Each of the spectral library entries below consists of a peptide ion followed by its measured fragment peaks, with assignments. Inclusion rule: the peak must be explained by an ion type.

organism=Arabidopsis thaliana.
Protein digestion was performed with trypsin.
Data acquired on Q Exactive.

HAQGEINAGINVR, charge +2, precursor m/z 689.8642
110.0716 / 100 [H immonium]
112.0874 / 2 [R-17 immonium]
158.0923 / 1 [y(1)-17]
175.1190 / 22 [y(1)]
181.1084 / 38 [a(2)]
209.1031 / 68 [b(2)]
319.1507 / 25 [b(3)-18]
337.1604 / 2 [b(3)]
371.2018 / 2 [y(3)-17]
523.2211 / 1 [b(5)]
558.3328 / 1 [y(5)]
629.3701 / 6 [y(6)]
743.4183 / 10 [y(7)]
856.4976 / 12 [y(8)]
1042.5596 / 26 [y(10)]
1152.6111 / 4 [y(11)-18]
1170.6195 / 29 [y(11)]
1241.6512 / 24 [y(12)]
1242.6600 / 25 [y(12) iso1]
Confidence: 99%